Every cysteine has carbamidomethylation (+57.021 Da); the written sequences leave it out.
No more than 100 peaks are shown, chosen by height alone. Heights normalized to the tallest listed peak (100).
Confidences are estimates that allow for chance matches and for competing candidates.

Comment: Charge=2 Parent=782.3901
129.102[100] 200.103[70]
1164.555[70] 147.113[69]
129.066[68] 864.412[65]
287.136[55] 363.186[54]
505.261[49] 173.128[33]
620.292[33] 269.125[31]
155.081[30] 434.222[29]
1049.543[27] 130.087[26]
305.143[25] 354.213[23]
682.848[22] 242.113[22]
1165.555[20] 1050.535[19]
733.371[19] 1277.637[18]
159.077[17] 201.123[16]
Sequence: GAASLDGKMIDAASEK (near certain, 99%)
Elemental formula: C64H110N18O25S
Calculated monoisotopic mass: 1562.7610 Da
Mass error: +3.0 ppm
Share of listed intensity explained: 83%
Precursor neutral mass: 1562.766 Da
Order not shown by the fragments: G1-A2, D6-K8, S14-E15
Ion assignments:
129.07	b2
129.10	y1-H2O
130.09	y1-NH3
147.11	y1
159.08	int. AS
173.13	int. SL-CO
200.10	b3
201.12	int. SL
269.13	b4-H2O
287.14	b4
363.19	y3
434.22	y4
505.26	y5
620.29	y6
733.37	y7
864.41	y8
1164.56	y11
1165.56	y11 iso1
1277.64	y12

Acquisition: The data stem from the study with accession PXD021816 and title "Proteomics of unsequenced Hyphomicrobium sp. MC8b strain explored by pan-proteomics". Organism of origin: Hyphomicrobium sp. MC8b. Sample details: strain: MC8b; material: cells; medium: mineral minimal medium; time: exponential phase; genome: PRJEB40967. The enzyme used for digestion was trypsin. The peptides were measured on Q Exactive HF.